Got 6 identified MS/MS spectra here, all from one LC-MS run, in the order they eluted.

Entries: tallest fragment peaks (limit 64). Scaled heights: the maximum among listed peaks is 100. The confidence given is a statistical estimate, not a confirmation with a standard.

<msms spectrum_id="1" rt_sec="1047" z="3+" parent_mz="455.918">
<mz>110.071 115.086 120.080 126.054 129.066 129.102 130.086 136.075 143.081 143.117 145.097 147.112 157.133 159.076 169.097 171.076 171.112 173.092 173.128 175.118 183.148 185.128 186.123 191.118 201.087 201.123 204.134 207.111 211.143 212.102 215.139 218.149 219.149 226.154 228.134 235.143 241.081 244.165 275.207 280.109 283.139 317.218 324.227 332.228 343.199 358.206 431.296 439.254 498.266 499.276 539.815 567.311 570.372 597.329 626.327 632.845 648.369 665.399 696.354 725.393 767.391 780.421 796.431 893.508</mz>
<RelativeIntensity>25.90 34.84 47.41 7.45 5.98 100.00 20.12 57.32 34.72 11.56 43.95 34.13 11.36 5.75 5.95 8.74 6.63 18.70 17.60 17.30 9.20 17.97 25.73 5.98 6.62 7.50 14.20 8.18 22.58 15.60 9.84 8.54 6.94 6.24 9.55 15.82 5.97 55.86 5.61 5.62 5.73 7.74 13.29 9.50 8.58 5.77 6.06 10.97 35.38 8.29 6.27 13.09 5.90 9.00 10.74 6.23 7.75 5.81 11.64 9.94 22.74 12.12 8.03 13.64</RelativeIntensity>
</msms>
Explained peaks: 147.112: y1 +K | 275.207: y2 +K | 332.228: y3 +G | 431.296: y4 +V | 665.399: y6 +AY | 780.421: y7 +D | 893.508: y8 +L | 539.815: y10^2 +GK | 597.329: y11^2 +D | 632.845: y12^2 +A | 173.092: b2 +TA | 129.102: y1-H2O | 130.086: y1-NH3 | 648.369: y6-NH3 | 145.097: a2 | 136.075: imm Y
Match: TADGKLDAYVGKK - 0.99

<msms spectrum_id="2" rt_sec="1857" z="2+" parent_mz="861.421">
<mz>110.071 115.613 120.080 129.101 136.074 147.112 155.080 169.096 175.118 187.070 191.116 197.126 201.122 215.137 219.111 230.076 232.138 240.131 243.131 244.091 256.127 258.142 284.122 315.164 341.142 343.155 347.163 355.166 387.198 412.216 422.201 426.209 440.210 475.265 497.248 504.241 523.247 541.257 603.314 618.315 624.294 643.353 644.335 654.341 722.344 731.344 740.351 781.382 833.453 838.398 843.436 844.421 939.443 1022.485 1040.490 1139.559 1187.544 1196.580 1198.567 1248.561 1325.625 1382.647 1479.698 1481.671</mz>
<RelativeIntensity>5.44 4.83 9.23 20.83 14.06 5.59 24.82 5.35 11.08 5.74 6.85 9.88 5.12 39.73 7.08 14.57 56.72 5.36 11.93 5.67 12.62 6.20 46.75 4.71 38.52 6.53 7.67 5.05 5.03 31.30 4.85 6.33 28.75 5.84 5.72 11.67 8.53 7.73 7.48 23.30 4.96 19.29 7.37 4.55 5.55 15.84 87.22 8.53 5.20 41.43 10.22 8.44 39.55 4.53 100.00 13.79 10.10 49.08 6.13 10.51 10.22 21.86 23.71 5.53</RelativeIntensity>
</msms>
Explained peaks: 175.118: y1 +R | 232.138: y2 +G | 347.163: y3 +D | 618.315: y6 +GTI | 781.382: y7 +Y | 838.398: y8 +G | 939.443: y9 +T | 1040.490: y10 +T | 1139.559: y11 +V | 1196.580: y12 +G | 1325.625: y13 +E | 1382.647: y14 +G | 1479.698: y15 +P | 740.351: y15^2 | 243.131: b2 +EL | 1022.485: y10-H2O | 731.344: y15-H2O^2 | 215.137: a2 | 155.080: internal PG | 187.070: internal GE | 201.122: internal VT | 240.131: internal GVT-H2O | 244.091: internal GEG | 258.142: internal GVT | 284.122: internal PGE | 341.142: internal PGEG | 343.155: internal GEGV | 440.210: internal PGEGV | 541.257: internal PGEGVT | 136.074: imm Y
Match: ELPGEGVTTGYGTIDGR - 0.99

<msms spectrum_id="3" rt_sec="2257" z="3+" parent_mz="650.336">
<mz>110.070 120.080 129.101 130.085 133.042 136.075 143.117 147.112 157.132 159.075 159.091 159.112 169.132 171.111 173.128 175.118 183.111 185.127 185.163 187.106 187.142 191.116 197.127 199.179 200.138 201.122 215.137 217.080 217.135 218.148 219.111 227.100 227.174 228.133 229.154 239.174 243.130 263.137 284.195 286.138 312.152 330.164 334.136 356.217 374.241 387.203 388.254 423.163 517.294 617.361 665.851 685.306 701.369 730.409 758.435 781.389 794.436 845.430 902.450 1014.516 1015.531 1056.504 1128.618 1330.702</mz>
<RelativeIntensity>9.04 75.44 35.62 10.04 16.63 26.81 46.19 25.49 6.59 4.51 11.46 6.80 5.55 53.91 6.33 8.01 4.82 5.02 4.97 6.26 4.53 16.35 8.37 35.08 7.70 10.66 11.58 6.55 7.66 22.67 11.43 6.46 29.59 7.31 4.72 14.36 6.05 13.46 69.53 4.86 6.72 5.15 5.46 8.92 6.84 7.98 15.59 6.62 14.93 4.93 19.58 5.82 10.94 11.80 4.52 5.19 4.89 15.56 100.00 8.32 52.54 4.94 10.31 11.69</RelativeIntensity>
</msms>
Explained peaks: 147.112: y1 +K | 218.148: y2 +A | 617.361: y6 | 1330.702: y12 | 665.851: y12^2 | 701.369: y13^2 +A | 219.111: b2 +FA | 334.136: b3 +D | 129.101: y1-H2O | 130.085: y1-NH3 | 200.138: y2-H2O | 201.122: y2-NH3 | 191.116: a2 | 312.152: internal DTL-H2O | 330.164: internal DTL | 120.080: imm F
Match: FADTLAPEMDKLKAEAAK - 0.90

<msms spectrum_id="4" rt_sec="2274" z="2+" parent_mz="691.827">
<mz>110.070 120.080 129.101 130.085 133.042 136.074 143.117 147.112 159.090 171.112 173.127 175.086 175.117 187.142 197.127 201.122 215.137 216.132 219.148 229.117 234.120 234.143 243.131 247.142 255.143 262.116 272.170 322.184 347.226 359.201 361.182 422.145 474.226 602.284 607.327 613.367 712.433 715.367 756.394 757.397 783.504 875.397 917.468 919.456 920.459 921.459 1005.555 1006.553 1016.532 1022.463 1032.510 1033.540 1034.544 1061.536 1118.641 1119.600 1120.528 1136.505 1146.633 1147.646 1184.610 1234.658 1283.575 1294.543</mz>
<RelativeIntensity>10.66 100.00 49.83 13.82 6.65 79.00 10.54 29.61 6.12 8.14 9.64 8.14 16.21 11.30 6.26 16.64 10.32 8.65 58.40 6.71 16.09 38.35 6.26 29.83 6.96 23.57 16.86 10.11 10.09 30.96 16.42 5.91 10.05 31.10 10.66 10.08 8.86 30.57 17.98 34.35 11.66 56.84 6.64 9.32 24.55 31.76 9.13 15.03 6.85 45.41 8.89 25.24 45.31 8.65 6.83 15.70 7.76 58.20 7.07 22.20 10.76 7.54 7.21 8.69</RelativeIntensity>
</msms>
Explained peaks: 175.117: y1 +R | 272.170: y2 +P | 359.201: y3 +S | 474.226: y4 +D | 602.284: y5 +Q | 715.367: y6 +I | 875.397: y7 +C[Carbamidomethyl] | 1022.463: y8 +F | 1136.505: y9 +N | 1283.575: y10 +F | 247.142: b2 +VF | 361.182: b3 +N | 255.143: y2-NH3 | 219.148: a2 | 422.145: internal NFC[Carbamidomethyl] | 120.080: imm F | 133.042: imm C(cam)
Match: VFNFC[Carbamidomethyl]IQDSPR - 0.99

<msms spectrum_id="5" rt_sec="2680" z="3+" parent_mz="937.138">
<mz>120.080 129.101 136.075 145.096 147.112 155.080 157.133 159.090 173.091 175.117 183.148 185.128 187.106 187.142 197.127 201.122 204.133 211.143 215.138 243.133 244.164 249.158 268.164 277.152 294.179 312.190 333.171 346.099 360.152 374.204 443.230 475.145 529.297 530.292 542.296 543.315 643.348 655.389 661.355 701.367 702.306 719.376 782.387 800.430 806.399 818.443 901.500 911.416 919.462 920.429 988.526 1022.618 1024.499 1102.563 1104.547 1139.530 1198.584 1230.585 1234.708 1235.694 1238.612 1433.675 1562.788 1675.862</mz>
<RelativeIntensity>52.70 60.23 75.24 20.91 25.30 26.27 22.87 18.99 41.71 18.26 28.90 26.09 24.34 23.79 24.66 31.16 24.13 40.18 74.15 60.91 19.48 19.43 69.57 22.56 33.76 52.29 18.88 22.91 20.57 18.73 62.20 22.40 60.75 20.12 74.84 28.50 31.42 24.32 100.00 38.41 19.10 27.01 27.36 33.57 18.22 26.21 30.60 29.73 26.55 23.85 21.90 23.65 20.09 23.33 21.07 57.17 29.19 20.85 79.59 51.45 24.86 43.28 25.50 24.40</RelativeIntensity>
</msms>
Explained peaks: 147.112: y1 +K | 204.133: y2 +G | 333.171: y3 +E | 529.297: y5 +PV | 901.500: y8 +PFK | 988.526: y9 +S | 1102.563: y10 +N | 1562.788: y14 | 1675.862: y15 +I | 173.091: b2 +AT | 129.101: y1-H2O | 187.106: y2-NH3 | 155.080: b2-H2O | 268.164: b3-H2O | 1230.585: b23-NH3^2 | 145.096: a2 | 120.080: imm F
Match: ATIESTEDTSVIEAM[Oxidation]LNSPFKPVEGK - 0.90

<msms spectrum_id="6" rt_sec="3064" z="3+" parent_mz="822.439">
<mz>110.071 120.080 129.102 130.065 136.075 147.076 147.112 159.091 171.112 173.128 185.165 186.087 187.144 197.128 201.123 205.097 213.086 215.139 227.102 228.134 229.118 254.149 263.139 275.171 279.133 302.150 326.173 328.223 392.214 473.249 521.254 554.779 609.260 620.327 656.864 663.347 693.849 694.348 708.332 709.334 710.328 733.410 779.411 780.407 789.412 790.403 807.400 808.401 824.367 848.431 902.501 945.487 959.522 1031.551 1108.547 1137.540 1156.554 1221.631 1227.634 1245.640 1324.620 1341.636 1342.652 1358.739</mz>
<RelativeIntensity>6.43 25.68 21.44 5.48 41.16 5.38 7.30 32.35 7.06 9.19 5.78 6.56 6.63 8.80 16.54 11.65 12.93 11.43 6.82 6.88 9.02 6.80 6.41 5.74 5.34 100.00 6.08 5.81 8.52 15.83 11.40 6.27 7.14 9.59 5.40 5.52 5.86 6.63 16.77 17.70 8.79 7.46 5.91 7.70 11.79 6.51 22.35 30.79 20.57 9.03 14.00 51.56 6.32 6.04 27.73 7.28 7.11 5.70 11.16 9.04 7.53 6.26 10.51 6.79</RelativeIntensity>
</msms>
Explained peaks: 147.112: y1 +K | 392.214: y4 +SGT | 521.254: y5 +E | 620.327: y6 +V | 733.410: y7 +I | 848.431: y8 +D | 945.487: y9 +P | 473.249: y9^2 | 1108.547: y10 +Y | 554.779: y10^2 | 1221.631: y11 +I | 129.102: y1-H2O | 302.150: y6-NH3^2 | 1227.634: b12-NH3 | 171.112: internal GI | 186.087: internal GQ | 187.144: internal TI-CO | 197.128: internal TI-H2O | 201.123: internal ID-CO | 213.086: internal PD | 215.139: internal TI | 228.134: internal LN | 229.118: internal ID | 326.173: internal PDI | 120.080: imm F | 136.075: imm Y
Match: KLNGIDFLGQGTIYPDIVESGTK - 0.90

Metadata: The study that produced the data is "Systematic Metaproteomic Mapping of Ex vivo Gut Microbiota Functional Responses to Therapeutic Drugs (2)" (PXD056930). The study tests how 312 therapeutic compounds affect the metaproteomes of six ex vivo cultured human gut microbiota, looking at functional redundancy and antimicrobial resistance proteins. This deposit holds two label-free runs from the drug-screen plates. Recorded for this sample: organism: human gut metagenome; material: feces (ex vivo cultured gut microbiota). The protein sample was treated with trypsin for digestion. The measurements used Orbitrap Exploris 480 as the mass spectrometer and HCD for fragmentation.